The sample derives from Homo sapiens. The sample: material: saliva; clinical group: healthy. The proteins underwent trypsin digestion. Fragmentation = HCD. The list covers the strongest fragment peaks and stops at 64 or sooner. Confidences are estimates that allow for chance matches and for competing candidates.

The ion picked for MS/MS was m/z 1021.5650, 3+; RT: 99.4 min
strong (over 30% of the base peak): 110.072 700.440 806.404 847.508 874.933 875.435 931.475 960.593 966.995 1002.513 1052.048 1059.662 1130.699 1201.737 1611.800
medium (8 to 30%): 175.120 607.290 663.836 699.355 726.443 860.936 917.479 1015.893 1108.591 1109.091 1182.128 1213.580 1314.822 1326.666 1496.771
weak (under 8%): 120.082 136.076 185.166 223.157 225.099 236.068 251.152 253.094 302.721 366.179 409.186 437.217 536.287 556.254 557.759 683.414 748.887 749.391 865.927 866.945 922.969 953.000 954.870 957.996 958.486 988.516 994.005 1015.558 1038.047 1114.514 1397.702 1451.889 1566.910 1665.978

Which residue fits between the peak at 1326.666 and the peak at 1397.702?
The gap is 71.036, which matches alanine (A), residue mass 71.037.

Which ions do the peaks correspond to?
175.120 [y1 +R]; 700.440 [y6]; 847.508 [y7 +F]; 960.593 [y8 +L]; 1059.662 [y9 +V]; 1130.699 [y10 +A]; 1201.737 [y11 +A]; 1314.822 [y12 +L]; 1451.889 [y13 +H]; 726.443 [y13^2]; 1566.910 [y14 +D]; 1665.978 [y15 +V]; 954.870 [y25^3]; 409.186 [b4]; 556.254 [b5 +F]; 1114.514 [b9]; 557.759 [b9^2]; 1213.580 [b10 +V]; 607.290 [b10^2]; 1326.666 [b11 +L]; 663.836 [b11^2]; 1397.702 [b12 +A]; 699.355 [b12^2]; 1496.771 [b13 +V]; 748.887 [b13^2]; 1611.800 [b14 +D]; 806.404 [b14^2]; 874.933 [b15^2 +H]; 931.475 [b16^2 +L]; 966.995 [b17^2 +A]; 1002.513 [b18^2 +A]; 1052.048 [b19^2 +V]; 1108.591 [b20^2 +L]; 1182.128 [b21^2 +F]; 683.414 [y6-NH3]; 865.927 [b15-H2O^2]; 922.969 [b16-NH3^2]; 957.996 [b17-H2O^2]; 958.486 [b17-NH3^2]; 994.005 [b18-NH3^2]; 1015.558 [parent-H2O^3]; 1015.893 [parent-NH3^3]; 223.157 [HL-CO internal]; 225.099 [DH-CO internal]; 251.152 [HL internal]; 253.094 [DH internal]; 366.179 [DHL internal]; 437.217 [DHLA internal]; 110.072 [Imm-H]; 120.082 [Imm-F]; 749.391 [b13^2 iso1]; 875.435 [b15^2 iso1]; 1109.091 [b20^2 iso1]

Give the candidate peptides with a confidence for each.
AEAHFERSWVLAVDHLAAVLFPTTLIR
Confidence: almost certain